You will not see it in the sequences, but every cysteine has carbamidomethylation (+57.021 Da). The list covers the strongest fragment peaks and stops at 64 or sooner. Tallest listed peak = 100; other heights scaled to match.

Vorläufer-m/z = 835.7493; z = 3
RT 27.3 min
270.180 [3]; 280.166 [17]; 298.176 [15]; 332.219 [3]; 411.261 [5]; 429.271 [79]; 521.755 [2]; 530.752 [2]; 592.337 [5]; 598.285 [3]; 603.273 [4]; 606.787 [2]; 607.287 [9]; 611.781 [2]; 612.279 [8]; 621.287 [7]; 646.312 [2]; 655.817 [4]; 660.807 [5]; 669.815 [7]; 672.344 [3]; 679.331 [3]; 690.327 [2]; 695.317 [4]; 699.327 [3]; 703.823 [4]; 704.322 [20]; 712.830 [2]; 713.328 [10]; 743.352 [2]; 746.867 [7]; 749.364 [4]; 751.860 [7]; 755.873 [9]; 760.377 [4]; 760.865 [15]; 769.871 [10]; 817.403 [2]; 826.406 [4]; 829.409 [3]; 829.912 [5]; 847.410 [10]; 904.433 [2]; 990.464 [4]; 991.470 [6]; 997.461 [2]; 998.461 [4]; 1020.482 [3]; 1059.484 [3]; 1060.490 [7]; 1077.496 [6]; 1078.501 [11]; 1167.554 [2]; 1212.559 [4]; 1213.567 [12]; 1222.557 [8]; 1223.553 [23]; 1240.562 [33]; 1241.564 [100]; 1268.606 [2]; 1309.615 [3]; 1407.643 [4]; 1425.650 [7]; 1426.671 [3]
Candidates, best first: {"RYPSAGAGSPPPVTFGDVSVDMAAR": "90%"}
PTMs: none; Calculated monoisotopic mass: 2504.2118 Da; Explained intensity: 6%; Cleavages seen: 7 of 24; Protein's organism: Myxococcus xanthus; Precursor neutral mass: 2504.226 Da; Order not shown by the fragments: R1-G8, P10-V13, G16-D17, S19-R25
Fragment annotation: b8-NH3 = 743.352, y7 = 749.364, b8 = 760.377, b17 2+ = 829.409, y16 2+ = 829.912, b9 = 847.410, y10 = 1020.482, y11 = 1167.554, y12 = 1268.606

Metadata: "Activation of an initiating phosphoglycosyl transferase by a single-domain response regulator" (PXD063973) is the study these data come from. The sample analysed here came from Myxococcus xanthus DK 1622. Sample details: strain: DK1622 background; material: cells. Digestion: trypsin. For these measurements the instrument was Orbitrap Exploris 480 and fragmentation was done by HCD.